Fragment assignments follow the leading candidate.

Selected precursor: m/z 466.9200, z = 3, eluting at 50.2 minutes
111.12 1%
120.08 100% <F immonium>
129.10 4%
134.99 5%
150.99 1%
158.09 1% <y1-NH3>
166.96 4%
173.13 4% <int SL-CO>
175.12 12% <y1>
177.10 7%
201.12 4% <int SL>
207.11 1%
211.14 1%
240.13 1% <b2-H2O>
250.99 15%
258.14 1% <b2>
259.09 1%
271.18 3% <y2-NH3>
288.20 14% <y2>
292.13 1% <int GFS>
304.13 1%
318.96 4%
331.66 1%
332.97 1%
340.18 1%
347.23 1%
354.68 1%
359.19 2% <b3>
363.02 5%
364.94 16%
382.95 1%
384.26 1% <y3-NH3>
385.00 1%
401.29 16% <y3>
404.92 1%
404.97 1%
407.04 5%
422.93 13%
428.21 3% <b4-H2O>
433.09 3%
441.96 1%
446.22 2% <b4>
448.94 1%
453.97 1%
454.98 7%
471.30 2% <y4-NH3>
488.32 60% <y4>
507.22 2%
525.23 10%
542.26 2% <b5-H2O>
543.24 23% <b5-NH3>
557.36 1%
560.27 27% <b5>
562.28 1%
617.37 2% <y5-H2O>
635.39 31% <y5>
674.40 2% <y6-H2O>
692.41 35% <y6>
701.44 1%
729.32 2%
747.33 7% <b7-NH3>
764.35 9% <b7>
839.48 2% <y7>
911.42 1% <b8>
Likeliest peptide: KETSNFGFSLLR, probability 0.90
Elemental formula: C63H99N17O19
Error: +5.6 ppm
Explained intensity: 74%
Cleavages seen: 10 of 11
From protein: Protein Z-dependent protease inhibitor (SERPINA10, Q9UK55)
Residues: 77-88

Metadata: Sample organism: Homo sapiens. These are HCD spectra.